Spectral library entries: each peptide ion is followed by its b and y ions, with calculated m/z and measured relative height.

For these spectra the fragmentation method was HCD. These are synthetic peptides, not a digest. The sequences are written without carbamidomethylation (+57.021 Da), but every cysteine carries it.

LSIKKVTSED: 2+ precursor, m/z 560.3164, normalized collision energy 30
134.045 23 y1
201.123 29 b2
263.087 9 y2
350.119 8 y3
451.167 8 y4
460.258 40 y8(2+)
493.798 26 b9(2+)
503.774 100 y9(2+)
570.397 6 b5
669.466 11 b6
678.330 18 y6
770.513 8 b7
806.425 34 y7
919.509 22 y8
1006.542 21 y9

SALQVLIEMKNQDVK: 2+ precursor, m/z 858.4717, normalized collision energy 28
147.113 20 y1
159.076 8 b2
246.181 45 y2
272.160 22 b3
361.208 7 y3
400.219 45 b4
499.287 50 b5
603.310 27 y5
609.332 3 y10(2+)
612.372 39 b6
658.866 10 y11(2+)
722.895 25 y12(2+)
725.456 16 b7
731.405 19 y6
735.885 4 b13(2+)
779.437 21 y13(2+)
814.956 3 y14(2+)
854.498 12 b8
862.445 34 y7
991.488 64 y8
1104.572 79 y9
1217.656 100 y10
1227.677 7 b11
1316.724 33 y11
1444.783 8 y12
1470.762 19 b13
1569.830 3 b14

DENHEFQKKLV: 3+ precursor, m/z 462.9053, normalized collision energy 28
118.086 30 y1
231.170 13 y2
244.184 2 y4(2+)
245.077 36 b2
313.114 2 b5(2+)
359.265 12 y3
381.747 23 y6(2+)
386.648 2 b6(2+)
446.269 8 y7(2+)
450.678 3 b7(2+)
487.360 20 y4
496.179 5 b4
514.798 37 y8(2+)
571.819 100 y9(2+)
578.773 32 b9(2+)
615.419 6 y5
625.221 21 b5
635.315 48 b10(2+)
636.341 20 y10(2+)
762.487 4 y6
772.290 8 b6
891.530 5 y7
900.348 6 b7
1028.443 5 b8

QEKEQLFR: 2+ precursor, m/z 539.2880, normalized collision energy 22
175.119 47 y1
258.108 52 b2
322.187 39 y2
410.737 77 y6(2+)
435.271 30 y3
475.259 17 y7(2+)
515.246 9 b4
563.330 57 y4
692.373 100 y5
820.468 85 y6
903.457 8 b7

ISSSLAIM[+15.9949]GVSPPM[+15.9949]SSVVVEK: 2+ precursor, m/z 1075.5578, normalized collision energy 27
147.113 5 y1
276.155 11 y2
375.224 17 y3
474.292 9 y4
559.309 28 b6
573.361 4 y5
672.393 11 b7
739.865 3 y14(2+)
747.425 7 y7
796.407 4 y15(2+)
819.428 8 b8
876.450 7 b9
975.518 17 b10
991.513 6 y9
1062.550 19 b11
1088.566 100 y10
1175.598 93 y11
1274.666 11 y12
1331.688 42 y13
1478.723 41 y14
1591.807 17 y15
1662.844 13 y16
1775.928 3 y17

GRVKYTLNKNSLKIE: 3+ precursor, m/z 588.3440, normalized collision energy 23
148.060 23 y1
261.145 58 y2
389.239 10 y3
409.748 13 b7(2+)
416.250 10 y7(2+)
441.293 3 b4
473.272 10 y8(2+)
529.814 3 y9(2+)
530.817 64 b9(2+)
589.356 23 y5
631.354 6 b11(2+)
687.896 29 b12(2+)
703.398 26 y6
751.944 100 b13(2+)
775.451 6 y13(2+)
808.486 13 b14(2+)
818.488 6 b7
831.493 6 y7
932.531 3 b8
945.536 6 y8

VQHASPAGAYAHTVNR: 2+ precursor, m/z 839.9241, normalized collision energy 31
175.119 4 y1
228.134 5 b2
365.193 41 b3
388.230 3 y3
436.230 19 b4
489.278 5 y4
523.262 21 b5
578.797 6 y11(2+)
622.313 8 y12(2+)
626.337 8 y5
657.831 2 y13(2+)
697.374 6 y6
726.361 38 y14(2+)
790.390 3 y15(2+)
819.411 2 b9
860.437 7 y7
931.474 5 y8
982.474 2 b10
988.496 12 y9
1053.511 1 b11
1059.533 8 y10
1156.586 100 y11
1190.570 1 b12
1243.618 70 y12
1314.655 44 y13
1451.714 13 y14
1504.729 1 b15

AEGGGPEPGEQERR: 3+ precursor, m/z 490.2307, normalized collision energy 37
166.114 2 y2(2+)
175.119 15 y1
201.087 22 b2
258.108 2 b3
294.664 3 y4(2+)
331.220 10 y2
387.696 2 y6(2+)
436.223 100 y7(2+)
500.744 5 y8(2+)
549.270 18 y9(2+)
577.781 12 y10(2+)
588.321 3 y4
606.292 15 y11(2+)
634.803 93 y12(2+)
699.324 5 y13(2+)
774.385 1 y6
871.438 7 y7

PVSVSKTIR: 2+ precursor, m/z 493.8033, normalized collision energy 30
175.119 7 y1
197.128 24 b2
284.160 12 b3
302.692 2 y5(2+)
352.227 2 y6(2+)
383.229 2 b4
389.251 4 y3
395.743 22 y7(2+)
445.277 13 y8(2+)
517.346 6 y4
604.378 27 y5
703.446 12 y6
790.478 100 y7
889.547 18 y8

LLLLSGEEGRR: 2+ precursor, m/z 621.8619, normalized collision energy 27
175.119 83 y1
227.175 100 b2
340.259 73 b3
388.242 35 y3
395.694 9 y7(2+)
452.236 25 y8(2+)
453.344 14 b4
508.778 96 y9(2+)
517.284 38 y4
565.320 44 y10(2+)
703.348 38 y6
726.440 14 b7
790.380 36 y7
903.464 30 y8